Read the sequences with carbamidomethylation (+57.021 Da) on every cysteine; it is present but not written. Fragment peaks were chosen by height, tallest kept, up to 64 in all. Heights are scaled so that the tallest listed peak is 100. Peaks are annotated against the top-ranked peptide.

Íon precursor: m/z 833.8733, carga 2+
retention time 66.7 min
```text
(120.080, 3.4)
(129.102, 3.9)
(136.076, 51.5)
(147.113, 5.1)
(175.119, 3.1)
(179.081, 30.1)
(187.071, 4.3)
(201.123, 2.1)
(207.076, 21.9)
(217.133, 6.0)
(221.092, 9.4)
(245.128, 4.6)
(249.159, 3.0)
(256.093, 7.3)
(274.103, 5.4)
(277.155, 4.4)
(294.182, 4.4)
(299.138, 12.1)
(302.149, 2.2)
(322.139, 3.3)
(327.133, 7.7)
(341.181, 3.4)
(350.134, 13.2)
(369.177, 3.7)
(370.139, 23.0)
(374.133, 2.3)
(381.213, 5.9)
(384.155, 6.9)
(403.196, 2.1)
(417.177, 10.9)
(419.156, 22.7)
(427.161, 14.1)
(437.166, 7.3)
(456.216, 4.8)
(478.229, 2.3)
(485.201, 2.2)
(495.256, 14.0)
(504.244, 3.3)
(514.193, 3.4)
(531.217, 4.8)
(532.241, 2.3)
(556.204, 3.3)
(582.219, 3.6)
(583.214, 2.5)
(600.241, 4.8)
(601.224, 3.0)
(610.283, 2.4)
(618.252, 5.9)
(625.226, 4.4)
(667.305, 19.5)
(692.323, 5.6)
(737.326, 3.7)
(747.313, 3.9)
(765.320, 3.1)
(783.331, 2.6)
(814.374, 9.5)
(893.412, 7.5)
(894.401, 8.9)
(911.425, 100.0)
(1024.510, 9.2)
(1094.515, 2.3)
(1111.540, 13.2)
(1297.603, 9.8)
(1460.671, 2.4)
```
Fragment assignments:
120.08	Imm-F
129.10	y1-H2O+
136.08	Imm-Y
147.11	y1+
179.08	a1+
187.07	internal GE
201.12	internal SL
207.08	b1+
217.13	internal PF-CO
221.09	internal YG
245.13	internal PF
256.09	internal GES-H2O
274.10	internal GES
277.16	y2-NH3+
294.18	y2+
302.15	internal PFG
350.13	internal YGE
370.14	b2+
374.13	internal GDNS
381.21	y3+
417.18	internal PFGD
427.16	b3+
437.17	internal YGES
456.22	y8++
478.23	y4-NH3+
495.26	y4+
504.24	y9-NH3++
531.22	internal PFGDN
556.20	b4+
610.28	y5+
618.25	internal PFGDNS
625.23	b5-H2O+
667.31	y6+
814.37	y7+
893.41	y8-H2O+
894.40	y8-NH3+
911.43	y8+
1024.51	y9+
1094.52	y10-NH3+
1111.54	y10+
1297.60	y12+
1460.67	y13+
Proposed sequence: (carb)-YYGESLPFGDNSFK, near certain, 99%
Calculated mass: 1665.7311 Da
Cleavages seen: 13 of 13
From protein: Lysosomal Pro-X carboxypeptidase (PRCP, P42785)
Location: 124-137
Order not fixed by the main ion series: none

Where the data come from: Species: Homo sapiens. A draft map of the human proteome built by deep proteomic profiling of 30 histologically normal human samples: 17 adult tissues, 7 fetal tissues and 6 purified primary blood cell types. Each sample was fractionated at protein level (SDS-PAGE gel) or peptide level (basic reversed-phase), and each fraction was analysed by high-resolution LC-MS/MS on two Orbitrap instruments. Sample conditions: clinical group: histologically normal; time: adult; material: CD4+ T cells; extract: basic reversed-phase peptide fractionation; method: basic reversed-phase fractionation, LTQ Orbitrap Elite; fraction: 10. For digestion, trypsin was used. The experiment used HCD for fragmentation.